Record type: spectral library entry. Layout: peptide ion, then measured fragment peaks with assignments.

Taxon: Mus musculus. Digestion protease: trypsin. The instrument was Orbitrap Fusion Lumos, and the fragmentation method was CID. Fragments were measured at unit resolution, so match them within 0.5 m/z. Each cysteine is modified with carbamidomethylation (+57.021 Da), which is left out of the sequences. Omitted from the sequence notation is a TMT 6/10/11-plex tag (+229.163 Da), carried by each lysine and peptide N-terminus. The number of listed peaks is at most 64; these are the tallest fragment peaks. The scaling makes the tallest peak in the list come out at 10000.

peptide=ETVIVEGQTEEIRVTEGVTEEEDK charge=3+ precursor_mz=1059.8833
- 376.2   2544 y1
- 432.2   2681 a2
- 559.3   2191 b3
- 602.3   1802 y3-H2O
- 657.4   1519
- 672.5   2632 b4
- 771.5   2244 b5
- 811.5   1877
- 867.6   2651 y13++
- 900.6   2356 b6
- 932.0   1779 y14++
- 957.7   2002 b7 or b15++
- 960.5   1895
- 979.5   2627 y6
- 980.6   1625 y6 M+1
- 984.8   1400
- 989.9   1610
- 990.9   1622
- 998.7   6143
- 999.6   3572
- 1000.7   1653
- 1001.5   1431
- 1003.6   1747
- 1008.8   1652
- 1010.7   1892
- 1014.6   1975
- 1021.4   1650
- 1022.2   3538 b16++
- 1025.9   3882
- 1026.6   4077
- 1027.3   1530
- 1028.1   1782
- 1036.9   1588
- 1038.4   1672
- 1041.8   1980 b17-H2O++
- 1045.5   2671
- 1126.7   1697
- 1127.6   6367
- 1128.6   2766
- 1135.6   2568 y8
- 1139.6   4402 y18++
- 1204.2   2324 y19++
- 1215.4   2026 b20++
- 1239.7   3923
- 1240.7   1924
- 1254.0   3174 y20++
- 1279.6   1495 b21++
- 1288.3   2418
- 1289.2   1604
- 1310.5   4468 y21++
- 1360.0   2131 y22++
- 1365.7   1494 y10
- 1373.1   1681
- 1373.8   2976
- 1393.0   1846
- 1401.9   10000 b23++
- 1402.7   1853
- 1410.7   4148 y23++
- 1469.8   2422
- 1474.9   1543
- 1502.0   1921
- 1510.6   4053
- 1511.4   3232
- 1512.3   2194
Confidence: 99%

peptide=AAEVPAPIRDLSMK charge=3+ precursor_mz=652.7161
- 230.1   2286
- 301.2   1486 b1
- 329.2   1334
- 372.2   577 b2
- 376.2   2351 y1
- 439.1   657
- 465.2   707
- 473.2   797 a3
- 489.4   629
- 501.2   4512 b3
- 502.2   809 b3 M+1
- 507.3   991 y2
- 540.1   933
- 540.9   748
- 567.9   1500 b9++
- 576.9   1676
- 577.8   505
- 586.6   767
- 589.5   697
- 591.3   704
- 592.2   527
- 594.4   2769 y3
- 595.3   833 y3 M+1
- 600.3   3164 b4
- 601.3   1088 b4 M+1
- 625.4   2642 b10++
- 626.2   598
- 627.4   573
- 630.6   458 y9++
- 633.2   739
- 637.7   856
- 643.6   1240
- 645.0   511
- 679.0   3594 y10++
- 707.4   1796 y4
- 708.4   704 y4 M+1
- 725.2   443
- 728.6   7012 y11++
- 768.4   3167 b6
- 769.5   875 b6 M+1
- 770.6   598
- 781.8   583
- 783.9   643 y12-H2O++
- 791.1   1041 b13++
- 793.1   709 y12++
- 799.3   479
- 800.0   1127
- 819.5   536
- 822.4   1871 y5
- 828.7   3547 y13++
- 833.5   438
- 863.9   1890
- 864.5   1122
- 877.5   1049
- 878.6   437
- 890.9   715
- 892.3   1283
- 899.7   10000
- 900.7   9663
- 901.6   7754
- 961.5   460 y6-NH3
- 975.5   2671
- 976.5   2347
- 978.7   592
Confidence: 99%